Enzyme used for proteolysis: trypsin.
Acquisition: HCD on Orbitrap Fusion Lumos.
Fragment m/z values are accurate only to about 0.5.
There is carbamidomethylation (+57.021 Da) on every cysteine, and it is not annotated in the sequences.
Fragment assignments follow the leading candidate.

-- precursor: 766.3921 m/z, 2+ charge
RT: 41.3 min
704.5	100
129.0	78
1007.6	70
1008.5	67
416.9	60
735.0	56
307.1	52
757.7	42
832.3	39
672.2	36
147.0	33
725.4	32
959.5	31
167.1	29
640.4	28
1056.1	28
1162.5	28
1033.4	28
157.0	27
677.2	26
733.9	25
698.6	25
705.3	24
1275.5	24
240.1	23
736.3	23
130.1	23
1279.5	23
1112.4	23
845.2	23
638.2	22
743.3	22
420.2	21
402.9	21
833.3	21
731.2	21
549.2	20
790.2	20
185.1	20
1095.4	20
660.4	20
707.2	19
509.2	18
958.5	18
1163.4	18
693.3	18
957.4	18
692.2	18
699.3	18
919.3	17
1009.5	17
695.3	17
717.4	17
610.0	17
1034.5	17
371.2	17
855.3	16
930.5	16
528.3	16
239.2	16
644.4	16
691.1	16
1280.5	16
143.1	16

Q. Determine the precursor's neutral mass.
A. 1530.770 Da, from (m/z − 1.00728) × 2.

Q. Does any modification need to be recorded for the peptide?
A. The answer is no.

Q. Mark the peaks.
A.
147.0,y1 +K
307.1,y2 +C
420.2,y3 +I
549.2,y4 +E
677.2,y5 +Q
790.2,y6 +L
919.3,y7 +E
1033.4,y8 +N
1162.5,y9 +E
1275.5,y10 +I
638.2,y10^2
855.3,b7
1112.4,b9 +QE
129.0,y1-H2O
240.1,b2-NH3
1095.4,b9-NH3
693.3,b11^2 or y11-H2O^2
757.7,precursor-H2O^2
1034.5,y8+i
1163.4,y9+i

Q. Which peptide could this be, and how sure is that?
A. KQIENELQEICK
Chance of being right: 99%

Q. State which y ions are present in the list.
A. y1, y2, y3, y4, y5, y6, y7, y8, y9 and y10.

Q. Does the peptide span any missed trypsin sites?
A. The enzyme failed to cut after K1, giving a count of 1.